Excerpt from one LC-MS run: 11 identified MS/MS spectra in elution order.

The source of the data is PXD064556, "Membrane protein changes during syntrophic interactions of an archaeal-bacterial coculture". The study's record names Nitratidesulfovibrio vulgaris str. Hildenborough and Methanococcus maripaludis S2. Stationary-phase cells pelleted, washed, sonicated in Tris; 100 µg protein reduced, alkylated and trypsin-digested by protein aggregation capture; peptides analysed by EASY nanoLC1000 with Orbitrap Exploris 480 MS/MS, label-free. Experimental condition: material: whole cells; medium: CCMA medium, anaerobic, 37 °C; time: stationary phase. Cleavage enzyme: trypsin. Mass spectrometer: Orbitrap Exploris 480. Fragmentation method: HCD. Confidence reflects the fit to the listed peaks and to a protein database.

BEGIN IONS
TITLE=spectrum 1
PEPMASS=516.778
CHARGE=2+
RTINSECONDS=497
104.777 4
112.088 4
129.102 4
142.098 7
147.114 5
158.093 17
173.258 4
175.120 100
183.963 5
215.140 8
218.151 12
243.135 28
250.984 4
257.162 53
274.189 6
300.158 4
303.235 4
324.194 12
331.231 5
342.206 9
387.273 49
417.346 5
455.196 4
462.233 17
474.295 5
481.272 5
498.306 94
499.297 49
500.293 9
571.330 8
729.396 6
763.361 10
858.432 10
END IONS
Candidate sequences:
  IRVSDASER: high
Protein match: Transcription initiation factor IIB (tfb, Q6M176)
Neutral mass: 1031.541 Da
Residues the ladder does not order: I1-R2, V3-D5, A6-S7
Interpreted peaks: 112.088 is imm(R-17), 158.093 is y1-17, 175.120 is y1, 462.233 is y4, 571.330 is b5, 729.396 is b7, 763.361 is y7, 858.432 is b8

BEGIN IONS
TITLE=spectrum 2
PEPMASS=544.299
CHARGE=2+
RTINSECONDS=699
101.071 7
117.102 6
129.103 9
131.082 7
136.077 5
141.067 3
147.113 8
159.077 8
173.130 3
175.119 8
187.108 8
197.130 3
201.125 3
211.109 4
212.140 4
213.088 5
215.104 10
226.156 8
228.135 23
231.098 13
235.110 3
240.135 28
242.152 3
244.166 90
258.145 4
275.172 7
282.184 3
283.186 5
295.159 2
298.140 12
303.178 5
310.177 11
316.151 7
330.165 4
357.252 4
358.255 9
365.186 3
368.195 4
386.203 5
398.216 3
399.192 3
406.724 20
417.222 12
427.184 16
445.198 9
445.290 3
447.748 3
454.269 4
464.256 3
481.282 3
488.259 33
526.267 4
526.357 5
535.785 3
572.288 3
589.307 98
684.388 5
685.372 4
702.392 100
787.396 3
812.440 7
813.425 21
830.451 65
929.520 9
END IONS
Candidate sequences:
  GTVQLTANQR: very high
Protein match: Ribosome maturation protein SDO1 (MMP0250, Q6M0M0)
Neutral mass: 1086.583 Da
Residues the ladder does not order: G1-T2
Interpreted peaks: 101.071 is imm(Q), 131.082 is a2, 141.067 is b2-18, 159.077 is b2, 173.130 is int TV-28, 175.119 is y1, 201.125 is int TV, 228.135 is int VQ, 240.135 is b3-18, 242.152 is int QL, 258.145 is b3, 295.159 is y5^2, 303.178 is y2, 368.195 is b4-18, 386.203 is b4, 406.724 is y7-18^2, 417.222 is y3, 481.282 is b5-18, 488.259 is y4, 535.785 is precursor-17^2, 589.307 is y5, 684.388 is y6-18, 685.372 is y6-17, 702.392 is y6, 812.440 is y7-18, 813.425 is y7-17, 830.451 is y7, 929.520 is y8

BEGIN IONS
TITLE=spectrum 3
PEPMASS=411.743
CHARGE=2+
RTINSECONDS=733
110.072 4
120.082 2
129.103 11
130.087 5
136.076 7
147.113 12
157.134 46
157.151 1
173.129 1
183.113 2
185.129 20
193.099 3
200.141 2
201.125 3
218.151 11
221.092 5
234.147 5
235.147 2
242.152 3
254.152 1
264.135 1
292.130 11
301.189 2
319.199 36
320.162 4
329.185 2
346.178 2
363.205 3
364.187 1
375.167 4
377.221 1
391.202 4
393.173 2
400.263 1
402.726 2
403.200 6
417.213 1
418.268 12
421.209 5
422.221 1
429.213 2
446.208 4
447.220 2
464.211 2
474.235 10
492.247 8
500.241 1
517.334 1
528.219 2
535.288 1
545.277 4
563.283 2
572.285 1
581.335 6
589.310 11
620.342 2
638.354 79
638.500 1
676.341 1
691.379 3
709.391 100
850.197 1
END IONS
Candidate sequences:
  IAGYVTAK: very high
Protein match: Small ribosomal subunit protein eS17 (rps17e, Q6LZP7)
Neutral mass: 821.471 Da
Residues the ladder does not order: none
Interpreted peaks: 129.103 is y1-18, 130.087 is y1-17, 136.076 is imm(Y), 147.113 is y1, 157.134 is a2, 185.129 is b2, 193.099 is int GY-28, 200.141 is y2-18, 201.125 is y2-17, 218.151 is y2, 221.092 is int GY, 242.152 is b3, 292.130 is int AGY, 301.189 is y3-18, 319.199 is y3, 320.162 is int GYV, 346.178 is int YVT-18, 364.187 is int YVT, 391.202 is int AGYV, 418.268 is y4, 421.209 is int GYVT, 581.335 is y5, 620.342 is y6-18, 638.354 is y6, 691.379 is y7-18, 709.391 is y7

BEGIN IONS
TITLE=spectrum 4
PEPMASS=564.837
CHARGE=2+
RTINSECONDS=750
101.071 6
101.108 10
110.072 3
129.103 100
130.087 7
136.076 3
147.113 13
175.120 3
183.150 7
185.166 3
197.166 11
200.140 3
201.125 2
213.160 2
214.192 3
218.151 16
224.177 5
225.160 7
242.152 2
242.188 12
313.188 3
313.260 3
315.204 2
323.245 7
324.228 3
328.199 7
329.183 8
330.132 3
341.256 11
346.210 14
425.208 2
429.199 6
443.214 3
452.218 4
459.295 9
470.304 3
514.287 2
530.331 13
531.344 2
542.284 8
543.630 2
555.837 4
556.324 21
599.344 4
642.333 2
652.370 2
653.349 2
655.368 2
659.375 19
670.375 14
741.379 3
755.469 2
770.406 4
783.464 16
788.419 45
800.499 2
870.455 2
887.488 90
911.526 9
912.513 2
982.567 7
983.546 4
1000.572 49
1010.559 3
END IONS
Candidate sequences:
  KLVEEAIQAK: very high
Protein match: Phosphoesterase, RecJ-like:TrkA-N:Phosphoesterase, DHHA1 (MMP0285, Q6M0I5)
Neutral mass: 1127.659 Da
Residues the ladder does not order: none
Interpreted peaks: 101.071 is imm(Q), 101.108 is a1, 129.103 is y1-18, 130.087 is y1-17, 147.113 is y1, 185.166 is int LV-28, 200.140 is y2-18, 201.125 is y2-17, 213.160 is int LV, 214.192 is a2, 218.151 is y2, 224.177 is b2-18, 225.160 is b2-17, 242.152 is int IQ, 242.188 is b2, 313.188 is int AIQ, 313.260 is a3, 323.245 is b3-18, 324.228 is b3-17, 328.199 is y3-18, 329.183 is y3-17, 330.132 is int EEA, 341.256 is b3, 346.210 is y3, 429.199 is int VEEA, 443.214 is int EEAI, 459.295 is y4, 470.304 is b4, 530.331 is y5, 555.837 is precursor-18^2, 556.324 is precursor-17^2, 599.344 is b5, 652.370 is b6-18, 653.349 is b6-17, 659.375 is y6, 670.375 is b6, 755.469 is a7, 770.406 is y7-18, 783.464 is b7, 788.419 is y7, 870.455 is y8-17, 887.488 is y8, 911.526 is b8, 982.567 is b9, 983.546 is y9-17, 1000.572 is y9

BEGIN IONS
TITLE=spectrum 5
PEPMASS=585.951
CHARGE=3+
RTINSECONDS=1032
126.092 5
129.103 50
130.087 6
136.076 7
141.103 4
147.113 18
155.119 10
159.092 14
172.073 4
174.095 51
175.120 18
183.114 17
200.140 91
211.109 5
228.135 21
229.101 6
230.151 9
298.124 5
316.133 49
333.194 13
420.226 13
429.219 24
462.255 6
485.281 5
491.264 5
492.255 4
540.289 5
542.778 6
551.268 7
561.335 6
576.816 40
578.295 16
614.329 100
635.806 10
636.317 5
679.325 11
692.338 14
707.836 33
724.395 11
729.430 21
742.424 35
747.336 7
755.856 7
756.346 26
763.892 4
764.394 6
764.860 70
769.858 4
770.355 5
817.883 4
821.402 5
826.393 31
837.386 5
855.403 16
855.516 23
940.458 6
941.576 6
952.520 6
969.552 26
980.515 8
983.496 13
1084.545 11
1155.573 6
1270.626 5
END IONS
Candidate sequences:
  NLNGSDATKYNSASWK: very high
Protein match: Porin (DVU_0799, Q72DY0)
Neutral mass: 1754.831 Da
Residues the ladder does not order: none
Interpreted peaks: 129.103 is y1-18, 130.087 is y1-17, 136.076 is imm(Y), 147.113 is y1, 159.092 is imm(W), 172.073 is int NG, 200.140 is a2, 211.109 is b2-17, 228.135 is b2, 230.151 is int TK, 333.194 is y2, 420.226 is y3, 491.264 is y4, 492.255 is y8^2, 542.778 is y9^2, 578.295 is y5, 635.806 is y11^2, 679.325 is y12^2, 692.338 is y6, 707.836 is y13^2, 755.856 is y14-18^2, 756.346 is y14-17^2, 764.860 is y14^2, 821.402 is y15^2, 837.386 is y7-18, 855.403 is y7, 983.496 is y8, 1084.545 is y9, 1155.573 is y10

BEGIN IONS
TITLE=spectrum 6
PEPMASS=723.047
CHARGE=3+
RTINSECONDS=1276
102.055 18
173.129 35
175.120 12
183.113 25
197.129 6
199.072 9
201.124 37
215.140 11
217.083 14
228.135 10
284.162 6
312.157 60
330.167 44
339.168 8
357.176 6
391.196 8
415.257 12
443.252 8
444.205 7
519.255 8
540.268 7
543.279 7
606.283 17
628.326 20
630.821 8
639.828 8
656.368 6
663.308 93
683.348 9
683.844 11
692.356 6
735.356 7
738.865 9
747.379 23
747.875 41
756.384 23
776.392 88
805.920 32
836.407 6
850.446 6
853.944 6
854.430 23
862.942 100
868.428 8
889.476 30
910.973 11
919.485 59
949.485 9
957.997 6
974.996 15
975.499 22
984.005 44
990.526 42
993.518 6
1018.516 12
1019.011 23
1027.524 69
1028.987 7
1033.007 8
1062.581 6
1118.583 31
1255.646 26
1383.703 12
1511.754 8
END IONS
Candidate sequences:
  LSEINVQQHQTILGSQSER: very high
Protein match: Type I secretion outer membrane protein, TolC family (DVU_1013, Q72DB6)
Neutral mass: 2166.119 Da
Residues the ladder does not order: S17-E18
Interpreted peaks: 102.055 is imm(E), 173.129 is a2, 175.120 is y1, 183.113 is b2-18, 197.129 is int TI-18, 199.072 is int SE-18, 201.124 is b2, 215.140 is int TI, 217.083 is int SE, 228.135 is int IN, 312.157 is b3-18, 330.167 is b3, 339.168 is int EIN-18, 357.176 is int EIN, 391.196 is y3, 415.257 is a4, 443.252 is b4, 519.255 is y4, 540.268 is b5-17, 606.283 is y5, 628.326 is y11^2, 630.821 is b11-18^2, 639.828 is b11^2, 656.368 is b6, 663.308 is y6, 683.348 is y12-18^2, 683.844 is y12-17^2, 692.356 is y12^2, 747.379 is y13-18^2, 747.875 is y13-17^2, 756.384 is y13^2, 776.392 is y7, 805.920 is y14^2, 854.430 is y15-17^2, 862.942 is y15^2, 889.476 is y8, 910.973 is y16-17^2, 919.485 is y16^2, 974.996 is y17-18^2, 975.499 is y17-17^2, 984.005 is y17^2, 990.526 is y9, 1018.516 is y18-18^2, 1019.011 is y18-17^2, 1027.524 is y18^2, 1118.583 is y10, 1255.646 is y11, 1383.703 is y12, 1511.754 is y13

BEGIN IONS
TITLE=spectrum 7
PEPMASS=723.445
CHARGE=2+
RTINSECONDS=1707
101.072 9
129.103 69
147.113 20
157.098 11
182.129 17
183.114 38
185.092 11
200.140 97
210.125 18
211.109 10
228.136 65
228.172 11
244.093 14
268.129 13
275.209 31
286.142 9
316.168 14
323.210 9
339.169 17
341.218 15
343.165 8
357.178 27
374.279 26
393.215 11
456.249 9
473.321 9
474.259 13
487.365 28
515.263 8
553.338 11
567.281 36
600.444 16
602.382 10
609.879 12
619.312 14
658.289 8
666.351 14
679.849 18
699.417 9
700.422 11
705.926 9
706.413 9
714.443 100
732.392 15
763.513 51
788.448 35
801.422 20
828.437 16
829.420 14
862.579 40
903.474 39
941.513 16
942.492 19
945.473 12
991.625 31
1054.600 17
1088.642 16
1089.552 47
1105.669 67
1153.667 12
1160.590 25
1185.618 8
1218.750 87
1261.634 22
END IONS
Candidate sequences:
  QVLNEVYIIVKK: very high
Protein match: Uncharacterized protein (MMP0252, Q6M0L8)
Neutral mass: 1444.875 Da
Residues the ladder does not order: Q1-V2
Interpreted peaks: 101.072 is a1, 129.103 is y1-18, 147.113 is y1, 200.140 is a2, 210.125 is b2-18, 211.109 is b2-17, 228.136 is b2, 228.172 is int VK, 244.093 is int NE, 275.209 is y2, 323.210 is b3-18, 341.218 is b3, 343.165 is int NEV, 374.279 is y3, 456.249 is int VLNE, 487.365 is y4, 553.338 is y9^2, 567.281 is b5-17, 600.444 is y5, 609.879 is y10^2, 666.351 is b6-17, 714.443 is precursor-18^2, 763.513 is y6, 828.437 is b7-18, 829.420 is b7-17, 862.579 is y7, 941.513 is b8-18, 942.492 is b8-17, 991.625 is y8, 1054.600 is b9-18, 1088.642 is y9-17, 1105.669 is y9, 1153.667 is b10-18, 1218.750 is y10
Probable co-eluting peptide: SPTAWDWELGRK [z=2] - 185.092 is b2, 286.142 is b3, 357.178 is b4, 473.321 is y4, 658.289 is b6, 788.448 is y6, 903.474 is y7, 1089.552 is y8, 1160.590 is y9, 1261.634 is y10

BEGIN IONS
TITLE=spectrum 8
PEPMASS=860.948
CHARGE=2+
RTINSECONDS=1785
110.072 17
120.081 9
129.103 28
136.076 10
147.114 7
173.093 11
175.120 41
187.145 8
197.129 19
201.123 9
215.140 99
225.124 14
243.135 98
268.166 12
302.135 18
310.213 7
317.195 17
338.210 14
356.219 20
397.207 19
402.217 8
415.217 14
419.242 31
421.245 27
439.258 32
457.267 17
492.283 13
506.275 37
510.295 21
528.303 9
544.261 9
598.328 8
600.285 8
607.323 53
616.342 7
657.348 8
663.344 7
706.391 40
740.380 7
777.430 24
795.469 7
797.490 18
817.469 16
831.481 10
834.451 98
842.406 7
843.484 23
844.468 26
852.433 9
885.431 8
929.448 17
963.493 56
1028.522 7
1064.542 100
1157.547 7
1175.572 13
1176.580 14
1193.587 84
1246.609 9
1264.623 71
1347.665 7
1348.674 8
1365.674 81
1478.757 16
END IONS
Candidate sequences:
  EIITAETEGAVTSPFR: very high
Protein match: Pyruvate carboxylase subunit B (pycB, Q6M0D1)
Neutral mass: 1719.881 Da
Residues the ladder does not order: E1-I2, P14-F15
Interpreted peaks: 120.081 is imm(F), 173.093 is int TA, 175.120 is y1, 201.123 is int VT, 215.140 is a2, 225.124 is b2-18, 243.135 is b2, 302.135 is int TAE, 338.210 is b3-18, 356.219 is b3, 402.217 is y3-17, 419.242 is y3, 439.258 is b4-18, 457.267 is b4, 506.275 is y4, 510.295 is b5-18, 528.303 is b5, 607.323 is y5, 657.348 is b6, 706.391 is y6, 740.380 is b7-18, 777.430 is y7, 834.451 is y8, 852.433 is precursor-17^2, 963.493 is y9, 1064.542 is y10, 1175.572 is y11-18, 1176.580 is y11-18 13C, 1193.587 is y11, 1246.609 is y12-18, 1264.623 is y12, 1347.665 is y13-18, 1348.674 is y13-18 13C, 1365.674 is y13, 1478.757 is y14

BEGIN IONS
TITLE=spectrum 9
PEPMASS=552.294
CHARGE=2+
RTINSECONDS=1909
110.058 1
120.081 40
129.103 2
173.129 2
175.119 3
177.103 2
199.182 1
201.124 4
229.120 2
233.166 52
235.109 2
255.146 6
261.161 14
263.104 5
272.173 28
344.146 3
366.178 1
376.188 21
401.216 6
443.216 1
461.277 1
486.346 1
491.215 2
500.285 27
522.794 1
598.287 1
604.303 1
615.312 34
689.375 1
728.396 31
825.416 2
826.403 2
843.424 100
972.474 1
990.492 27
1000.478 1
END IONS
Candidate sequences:
  LFDLDVEPR: very high
Protein match: Lysine--tRNA ligase (lysS, Q729H5)
Neutral mass: 1102.573 Da
Residues the ladder does not order: none
Interpreted peaks: 120.081 is imm(F), 175.119 is y1, 201.124 is int DL-28, 229.120 is int DL, 233.166 is a2, 235.109 is int FD-28, 255.146 is y2-17, 261.161 is b2, 263.104 is int FD, 272.173 is y2, 344.146 is int DLD, 376.188 is b3, 401.216 is y3, 443.216 is int DLDV, 491.215 is int FDLD, 500.285 is y4, 598.287 is y5-17, 604.303 is b5, 615.312 is y5, 728.396 is y6, 825.416 is y7-18, 826.403 is y7-17, 843.424 is y7, 972.474 is y8-18, 990.492 is y8

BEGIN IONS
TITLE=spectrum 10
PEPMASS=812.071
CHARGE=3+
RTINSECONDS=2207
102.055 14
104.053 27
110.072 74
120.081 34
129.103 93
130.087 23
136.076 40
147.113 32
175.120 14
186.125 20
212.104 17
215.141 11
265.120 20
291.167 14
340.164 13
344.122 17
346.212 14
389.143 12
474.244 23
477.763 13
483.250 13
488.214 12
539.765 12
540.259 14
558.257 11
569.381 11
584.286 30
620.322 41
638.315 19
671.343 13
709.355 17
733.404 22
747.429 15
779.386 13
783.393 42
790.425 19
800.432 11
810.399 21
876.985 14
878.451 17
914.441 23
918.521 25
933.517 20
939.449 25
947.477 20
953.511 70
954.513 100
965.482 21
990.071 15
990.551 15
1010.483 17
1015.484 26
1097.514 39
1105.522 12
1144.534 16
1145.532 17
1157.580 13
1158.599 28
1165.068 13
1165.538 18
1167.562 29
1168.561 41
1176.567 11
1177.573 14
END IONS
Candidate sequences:
  NRYPFTVSMAVASAETAYEAQK: very high
Protein match: GTP cyclohydrolase III (gch3, Q6M066)
Neutral mass: 2433.191 Da
Residues the ladder does not order: N1-T6, M9-A10, Y18-E19, A20-Q21
Interpreted peaks: 102.055 is imm(E), 104.053 is imm(M), 120.081 is imm(F), 129.103 is y1-18, 130.087 is y1-17, 136.076 is imm(Y), 147.113 is y1, 346.212 is y3, 474.244 is b8-18^2, 483.250 is b8^2, 539.765 is b9-18^2, 540.259 is b9-17^2, 584.286 is b10^2, 638.315 is y5, 709.355 is y6, 779.386 is b6, 810.399 is y7, 878.451 is b7, 939.449 is y8, 947.477 is b8-18, 965.482 is b8, 1010.483 is y9, 1097.514 is y10, 1144.534 is b21^2, 1167.562 is b10, 1168.561 is y11
Probable co-eluting peptide: EYNVLKENDALETMYSEIGSK [z=3] - 291.167 is y3, 620.322 is y6, 783.393 is y7, 1015.484 is y9, 1105.522 is b9

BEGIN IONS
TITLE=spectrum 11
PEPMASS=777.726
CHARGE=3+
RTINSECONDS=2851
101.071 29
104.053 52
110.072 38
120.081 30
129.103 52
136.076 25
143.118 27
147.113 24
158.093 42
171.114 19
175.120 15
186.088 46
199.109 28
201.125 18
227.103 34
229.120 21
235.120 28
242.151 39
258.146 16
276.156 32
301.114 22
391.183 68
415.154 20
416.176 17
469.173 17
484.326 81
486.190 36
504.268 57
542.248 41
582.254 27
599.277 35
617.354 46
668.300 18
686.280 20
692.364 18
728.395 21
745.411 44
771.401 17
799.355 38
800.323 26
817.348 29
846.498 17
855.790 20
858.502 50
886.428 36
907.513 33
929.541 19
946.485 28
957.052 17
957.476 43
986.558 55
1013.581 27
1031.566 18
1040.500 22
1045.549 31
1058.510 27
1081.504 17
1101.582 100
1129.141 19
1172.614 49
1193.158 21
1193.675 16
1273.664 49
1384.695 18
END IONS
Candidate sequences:
  NANDAISMIQTADGALQIIDEK: very high
Protein match: Flagellin (DVU_1441, Q72C43)
Neutral mass: 2330.156 Da
Residues the ladder does not order: N1-A2, N3-D4, S7-M8, I9-Q10
Interpreted peaks: 101.071 is imm(Q), 104.053 is imm(M), 129.103 is y1-18, 147.113 is y1, 158.093 is a2, 186.088 is b2, 201.125 is int IS, 229.120 is int ID, 242.151 is int IQ, 258.146 is y2-18, 276.156 is y2, 301.114 is int AND, 391.183 is y3, 415.154 is b4, 416.176 is int QTAD, 469.173 is b5-17, 486.190 is b5, 504.268 is y4, 582.254 is b6-17, 599.277 is b6, 617.354 is y5, 668.300 is b7-18, 692.364 is y13-18^2, 728.395 is y6-17, 745.411 is y6, 799.355 is b8-18, 800.323 is b8-17, 817.348 is b8, 858.502 is y7, 929.541 is y8, 986.558 is y9, 1040.500 is b10-18, 1058.510 is b10, 1101.582 is y10, 1172.614 is y11, 1273.664 is y12, 1384.695 is y13-17
Probable co-eluting peptide: EGLRVTDDATMDVVEMVLVGKVNKEIVNQMNLAGAK [z=5] - 771.401 is b7, 886.428 is b8, 946.485 is y9, 1045.549 is y10